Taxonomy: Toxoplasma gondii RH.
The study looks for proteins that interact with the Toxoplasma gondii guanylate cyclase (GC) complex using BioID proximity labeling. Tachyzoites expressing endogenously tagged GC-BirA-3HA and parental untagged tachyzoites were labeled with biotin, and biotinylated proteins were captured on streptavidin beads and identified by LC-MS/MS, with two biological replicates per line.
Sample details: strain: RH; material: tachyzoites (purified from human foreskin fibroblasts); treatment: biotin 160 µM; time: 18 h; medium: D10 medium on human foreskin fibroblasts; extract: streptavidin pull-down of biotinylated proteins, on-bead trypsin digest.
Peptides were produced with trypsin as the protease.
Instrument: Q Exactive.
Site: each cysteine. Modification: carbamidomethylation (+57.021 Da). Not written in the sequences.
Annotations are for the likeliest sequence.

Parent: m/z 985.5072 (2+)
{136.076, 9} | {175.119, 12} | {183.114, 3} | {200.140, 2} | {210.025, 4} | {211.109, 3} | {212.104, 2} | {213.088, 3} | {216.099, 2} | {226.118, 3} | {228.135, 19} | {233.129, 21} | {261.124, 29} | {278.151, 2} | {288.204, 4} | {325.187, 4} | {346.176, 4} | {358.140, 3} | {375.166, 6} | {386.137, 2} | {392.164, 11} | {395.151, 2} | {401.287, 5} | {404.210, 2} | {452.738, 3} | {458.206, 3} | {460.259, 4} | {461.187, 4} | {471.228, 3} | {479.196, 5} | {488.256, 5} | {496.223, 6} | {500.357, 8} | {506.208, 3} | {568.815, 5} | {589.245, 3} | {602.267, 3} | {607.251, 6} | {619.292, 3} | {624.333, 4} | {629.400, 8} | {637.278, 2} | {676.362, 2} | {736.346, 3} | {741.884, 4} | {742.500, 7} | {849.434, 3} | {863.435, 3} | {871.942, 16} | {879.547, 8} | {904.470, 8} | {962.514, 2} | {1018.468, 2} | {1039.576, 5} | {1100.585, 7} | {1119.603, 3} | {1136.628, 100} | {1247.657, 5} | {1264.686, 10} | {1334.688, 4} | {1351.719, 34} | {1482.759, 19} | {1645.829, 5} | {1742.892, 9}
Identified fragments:
m/z 136.076: immonium Y
m/z 175.119: y1
m/z 200.140: a2
m/z 211.109: b2-NH3
m/z 212.104: int NP
m/z 216.099: int SQ
m/z 226.118: int QP
m/z 228.135: b2
m/z 233.129: int PY-CO
m/z 261.124: int PY
m/z 288.204: y2
m/z 325.187: b3
m/z 375.166: int NPY
m/z 392.164: int PYM
m/z 395.151: int PCH
m/z 401.287: y3
m/z 460.259: a4
m/z 471.228: b4-NH3
m/z 479.196: int PYMS
m/z 488.256: b4
m/z 500.357: y4
m/z 506.208: int NPYM
m/z 568.815: y9++
m/z 602.267: b5-NH3
m/z 619.292: b5
m/z 624.333: y10-NH3++
m/z 629.400: y5
m/z 637.278: int PCHIE
m/z 676.362: y11++
m/z 736.346: int PCHIEV
m/z 741.884: y12++
m/z 863.435: y14-NH3++
m/z 871.942: y14++
m/z 879.547: y7
m/z 1039.576: y8
m/z 1119.603: y9-NH3
m/z 1136.628: y9
m/z 1247.657: y10-NH3
m/z 1264.686: y10
m/z 1334.688: y11-NH3
m/z 1351.719: y11
m/z 1482.759: y12
m/z 1645.829: y13
m/z 1742.892: y14
Potential peptides:
1. INPYMSQPCHIEVILR, probability 99%
Modified residues: only the fixed ones
Chemical formula: C87H140N24O24S2
Theoretical neutral mass: 1968.9914 Da
Error: +4.3 ppm
Explained intensity: 84%
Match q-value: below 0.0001
From protein: 60S ribosomal protein L17, putative (BN1205_105210, B9Q363)
Position in protein: 142-157
Taxon: Toxoplasma gondii